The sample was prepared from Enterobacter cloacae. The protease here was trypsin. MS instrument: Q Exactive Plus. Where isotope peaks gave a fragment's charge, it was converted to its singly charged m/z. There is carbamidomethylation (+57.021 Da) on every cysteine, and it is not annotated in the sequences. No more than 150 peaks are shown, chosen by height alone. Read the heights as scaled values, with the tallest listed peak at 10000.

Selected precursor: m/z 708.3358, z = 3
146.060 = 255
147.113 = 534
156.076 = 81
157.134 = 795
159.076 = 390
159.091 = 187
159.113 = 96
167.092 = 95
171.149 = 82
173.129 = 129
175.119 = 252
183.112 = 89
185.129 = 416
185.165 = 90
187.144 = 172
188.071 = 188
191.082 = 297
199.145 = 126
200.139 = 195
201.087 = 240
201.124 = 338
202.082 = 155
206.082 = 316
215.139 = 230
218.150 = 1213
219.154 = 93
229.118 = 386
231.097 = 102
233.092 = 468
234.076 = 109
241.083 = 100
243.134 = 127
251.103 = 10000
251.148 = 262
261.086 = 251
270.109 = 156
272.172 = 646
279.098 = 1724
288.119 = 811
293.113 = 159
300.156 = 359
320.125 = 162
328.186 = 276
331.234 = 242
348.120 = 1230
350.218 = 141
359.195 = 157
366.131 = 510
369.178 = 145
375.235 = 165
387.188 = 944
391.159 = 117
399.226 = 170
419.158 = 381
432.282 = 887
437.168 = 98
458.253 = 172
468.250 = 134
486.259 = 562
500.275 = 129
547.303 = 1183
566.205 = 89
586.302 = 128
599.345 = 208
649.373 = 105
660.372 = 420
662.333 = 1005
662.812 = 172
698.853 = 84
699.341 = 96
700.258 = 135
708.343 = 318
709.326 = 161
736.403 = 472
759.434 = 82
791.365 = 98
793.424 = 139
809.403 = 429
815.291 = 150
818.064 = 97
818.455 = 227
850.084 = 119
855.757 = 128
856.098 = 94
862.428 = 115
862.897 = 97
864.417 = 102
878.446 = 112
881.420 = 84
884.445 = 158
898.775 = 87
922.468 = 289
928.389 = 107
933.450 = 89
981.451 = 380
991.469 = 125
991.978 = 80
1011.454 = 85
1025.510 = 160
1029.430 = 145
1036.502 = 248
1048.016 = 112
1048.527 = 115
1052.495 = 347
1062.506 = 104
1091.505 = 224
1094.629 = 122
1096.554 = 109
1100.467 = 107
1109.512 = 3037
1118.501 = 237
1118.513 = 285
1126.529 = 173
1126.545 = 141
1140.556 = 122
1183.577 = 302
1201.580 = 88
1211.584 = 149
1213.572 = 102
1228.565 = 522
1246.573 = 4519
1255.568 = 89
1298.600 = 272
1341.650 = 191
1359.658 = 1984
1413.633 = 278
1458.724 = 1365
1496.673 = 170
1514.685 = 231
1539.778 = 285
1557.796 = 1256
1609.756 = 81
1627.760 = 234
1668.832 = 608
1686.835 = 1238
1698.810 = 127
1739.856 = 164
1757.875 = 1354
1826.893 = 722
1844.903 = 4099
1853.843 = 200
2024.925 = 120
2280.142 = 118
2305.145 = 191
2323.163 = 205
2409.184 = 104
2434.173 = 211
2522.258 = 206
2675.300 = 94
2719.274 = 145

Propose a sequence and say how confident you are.
#1 DYSAEVVLHGENFN[Deamidated]DTIAK	very high

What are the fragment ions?
147.113 = y1, 157.134 = int(IA-CO), 159.076 = int(SA), 171.149 = int(VV-CO), 185.129 = int(IA), 187.144 = int(TI-CO), 199.145 = int(VV), 200.139 = y2-H2O, 201.087 = int(AE), 201.124 = y2-NH3, 215.139 = int(TI), 218.150 = y2, 219.154 = y2 iso1, 229.118 = int(EV), 251.103 = a2, 251.148 = int(LH), 261.086 = b2-H2O, 270.109 = int(SAE-H2O), 279.098 = b2, 288.119 = int(SAE), 300.156 = int(AEV), 328.186 = int(EVV), 331.234 = y3, 348.120 = b3-H2O, 350.218 = int(VLH), 366.131 = b3, 387.188 = int(SAEV), 391.159 = int(ENF), 399.226 = int(AEVV), 419.158 = b4-H2O, 432.282 = y4, 437.168 = b4, 566.205 = b5, 662.333 = y6, 809.403 = y7, 1052.495 = y9, 1091.505 = y10-H2O, 1109.512 = y10, 1228.565 = y11-H2O, 1246.573 = y11, 1341.650 = y12-H2O, 1359.658 = y12, 1458.724 = y13, 1539.778 = y14-H2O, 1557.796 = y14, 1668.832 = y15-H2O, 1686.835 = y15, 1739.856 = y16-H2O, 1757.875 = y16, 1826.893 = y17-H2O, 1844.903 = y17

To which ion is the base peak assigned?
m/z 251.103 is assigned as a2, that is, the first 2 residues (DY), charge 1+, minus CO.

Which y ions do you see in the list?
y1, y2, y3, y4, y6, y7, y9, y10, y11, y12, y13, y14, y15, y16 and y17.

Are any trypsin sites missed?
None were missed.

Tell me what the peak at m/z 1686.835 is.
The annotation at m/z 1686.835 is y15, which stands for the last 15 residues (EVVLHGENFNDTIAK), charge 1+.